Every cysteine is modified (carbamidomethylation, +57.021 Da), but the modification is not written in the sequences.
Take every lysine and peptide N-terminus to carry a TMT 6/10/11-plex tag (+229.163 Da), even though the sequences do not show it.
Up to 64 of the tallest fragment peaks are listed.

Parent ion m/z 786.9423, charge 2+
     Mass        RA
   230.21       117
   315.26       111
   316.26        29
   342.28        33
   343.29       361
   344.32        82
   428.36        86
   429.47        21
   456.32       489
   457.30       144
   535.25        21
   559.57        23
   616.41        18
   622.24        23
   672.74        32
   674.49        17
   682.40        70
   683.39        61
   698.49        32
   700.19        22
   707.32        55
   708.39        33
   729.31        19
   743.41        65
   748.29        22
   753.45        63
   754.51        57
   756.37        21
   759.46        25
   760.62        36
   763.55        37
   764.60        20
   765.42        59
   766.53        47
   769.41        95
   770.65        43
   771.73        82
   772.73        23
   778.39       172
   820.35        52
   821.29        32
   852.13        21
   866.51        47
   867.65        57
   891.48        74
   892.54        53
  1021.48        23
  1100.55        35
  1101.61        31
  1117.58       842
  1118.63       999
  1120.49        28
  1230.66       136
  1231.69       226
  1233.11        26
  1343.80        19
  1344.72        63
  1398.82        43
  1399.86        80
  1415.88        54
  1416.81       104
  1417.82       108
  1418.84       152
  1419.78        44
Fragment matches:
| m/z | ion |
|---|---|
| 1117.58 | y10 |
| 456.32 | b2 |
| 343.29 | b1 |
| 457.30 | b2 M+1 |
| 1230.66 | y11 |
| 315.26 | a1 |
| 428.36 | a2 |
| 891.48 | y8 |
| 682.40 | b4 |
| 753.45 | b5 |
| 707.32 | y6 |
| 892.54 | y8 M+1 |
| 820.35 | y7 |
| 866.51 | b6 |
| 1398.82 | b11 |
| 1100.55 | y10-17 |
| 821.29 | y7 M+1 |
| 1101.61 | y10-17 M+1 |
Peptide call: LIPEALSTSQER
Probability: 0.99
PTMs: only the fixed ones | Formula: C65[13C]4H118N17[15N]O23 | Monoisotopic mass: 1571.8722 Da | Mass error: -1.4 ppm | Bond coverage: 6 of 11 | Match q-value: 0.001 | Measured neutral mass: 1571.870 Da | Residues the ladder does not order: P3-E4, S7-E11

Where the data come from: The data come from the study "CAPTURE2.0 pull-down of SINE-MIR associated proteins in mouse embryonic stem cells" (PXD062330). Sample: Mus musculus. Sample details: strain: embryonic stem cells; material: cells; extract: CAPTURE2.0 biotin pull-down (biotinylated dCas9 with MIR-targeting sgRNAs). The protease used was trypsin. The fragmentation method was CID, and the measurements were made on Orbitrap Eclipse. Low-resolution MS/MS; allow 0.5 m/z on fragment masses.